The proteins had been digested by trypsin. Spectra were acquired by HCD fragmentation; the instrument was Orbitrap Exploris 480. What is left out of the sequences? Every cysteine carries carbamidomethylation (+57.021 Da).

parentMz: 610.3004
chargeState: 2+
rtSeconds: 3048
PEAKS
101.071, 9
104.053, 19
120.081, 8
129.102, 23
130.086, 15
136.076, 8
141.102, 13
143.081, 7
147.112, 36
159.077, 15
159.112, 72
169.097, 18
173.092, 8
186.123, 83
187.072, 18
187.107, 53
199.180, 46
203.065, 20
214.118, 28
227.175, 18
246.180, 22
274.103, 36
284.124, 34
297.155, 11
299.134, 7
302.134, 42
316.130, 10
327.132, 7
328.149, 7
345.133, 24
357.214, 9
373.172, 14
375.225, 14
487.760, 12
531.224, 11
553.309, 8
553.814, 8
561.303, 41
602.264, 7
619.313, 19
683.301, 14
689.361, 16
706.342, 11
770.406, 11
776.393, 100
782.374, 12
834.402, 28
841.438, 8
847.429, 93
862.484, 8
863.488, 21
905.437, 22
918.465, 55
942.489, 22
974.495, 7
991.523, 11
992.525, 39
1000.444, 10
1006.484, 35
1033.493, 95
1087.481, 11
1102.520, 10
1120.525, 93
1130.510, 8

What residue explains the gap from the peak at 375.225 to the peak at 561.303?
The spacing of 186.078 matches tryptophan (W), whose residue mass is 186.079.

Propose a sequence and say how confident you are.
VSDAASQWEVK
P(correct): 0.99

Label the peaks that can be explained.
| m/z | ion |
|---|---|
| 101.071 | imm Q |
| 129.102 | y1-H2O |
| 130.086 | y1-NH3 |
| 143.081 | internal AA |
| 147.112 | y1 |
| 159.077 | internal AS |
| 159.112 | a2 |
| 169.097 | b2-H2O |
| 187.072 | internal DA |
| 187.107 | b2 |
| 203.065 | internal SD |
| 246.180 | y2 |
| 274.103 | internal SDA |
| 284.124 | b3-H2O |
| 302.134 | b3 |
| 316.130 | internal WE |
| 357.214 | y3-H2O |
| 373.172 | b4 |
| 375.225 | y3 |
| 561.303 | y4 |
| 689.361 | y5 |
| 776.393 | y6 |
| 847.429 | y7 |
| 918.465 | y8 |
| 1033.493 | y9 |
| 1102.520 | y10-H2O |
| 1120.525 | y10 |
Probably mixed in: NVTAGASPM[Oxidation]DIK (2+), giving b2 214.118, y5 619.313, y6 706.342, y8 834.402, y9 905.437, y10 1006.484